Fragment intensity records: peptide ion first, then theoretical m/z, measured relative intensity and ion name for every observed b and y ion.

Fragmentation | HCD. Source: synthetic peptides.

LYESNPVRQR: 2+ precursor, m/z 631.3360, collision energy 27
175.12 34 y1
277.15 29 b2
303.18 12 y2
328.20 8 y5^2
385.23 7 y6^2
406.20 11 b3
428.74 100 y7^2
459.28 3 y3
493.26 14 y8^2
574.79 16 y9^2
607.27 6 b5
655.40 14 y5
856.47 3 y7
959.49 10 b8
985.52 5 y8
1087.55 22 b9

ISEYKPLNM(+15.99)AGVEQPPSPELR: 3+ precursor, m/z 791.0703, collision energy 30
175.12 4 y1
201.12 35 b2
288.20 7 y2
311.17 1 b5^2
330.17 5 b3
349.70 6 y6^2
398.22 48 y7^2
473.26 1 b8^2
493.23 5 b4
514.30 9 y4
546.77 5 b9^2
582.29 3 b10^2
601.33 4 y5
610.80 6 b11^2
621.32 4 b5
660.34 2 b12^2
698.38 26 y6
718.38 1 b6
724.86 2 b13^2
795.44 100 y7
831.46 2 b7
875.94 2 y16^2
923.49 15 y8
939.99 1 y17^2
945.50 3 b8
1052.54 16 y9
1092.54 2 b9
1129.56 2 y20^2
1151.61 2 y10
1163.58 3 b10
1208.63 4 y11
1220.60 4 b11
1279.66 1 y12
1319.67 2 b12
1448.71 2 b13
1576.77 2 b14

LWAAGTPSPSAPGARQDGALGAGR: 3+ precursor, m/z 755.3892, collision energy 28
175.12 2 y1
232.14 1 y2
300.17 23 b2
301.17 4 y7^2
303.18 1 y3
360.20 1 y4
371.21 14 b3
442.24 3 b4
499.27 2 b5
564.80 1 y12^2
600.31 5 b6
601.34 8 y7
613.32 4 y13^2
648.84 1 y14^2
692.36 1 y15^2
740.88 9 y16^2
784.40 5 b8
784.40 5 y17^2
832.93 100 y18^2
844.43 1 y9
883.45 11 y19^2
911.96 31 y20^2
947.48 25 y21^2
968.48 1 b10
983.00 42 y22^2
1076.04 1 y23^2

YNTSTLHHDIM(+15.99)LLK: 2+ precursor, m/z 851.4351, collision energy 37
147.11 31 y1
260.20 37 y2
278.11 100 b2
520.32 16 y4
535.24 21 b9^2
591.78 27 b10^2
665.30 22 b11^2
817.38 18 b7
1022.55 17 y8
1069.47 21 b9
1329.59 19 b11

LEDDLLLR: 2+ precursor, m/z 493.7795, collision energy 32
175.12 13 y1
243.13 25 b2
288.20 8 y2
358.16 4 b3
401.29 14 y3
473.19 3 b4
514.37 24 y4
586.27 1 b5
629.40 19 y5
744.43 100 y6
873.47 52 y7

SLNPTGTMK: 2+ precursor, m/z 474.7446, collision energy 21
147.11 1 y1
201.12 48 b2
315.17 16 b3
317.67 4 y6^2
374.69 40 y7^2
431.23 4 y8^2
537.27 4 y5
634.32 85 y6
748.37 100 y7

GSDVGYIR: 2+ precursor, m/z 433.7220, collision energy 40
145.06 10 b2
175.12 59 y1
260.09 13 b3
288.20 11 y2
451.27 12 y3
508.29 100 y4
607.36 31 y5
722.38 20 y6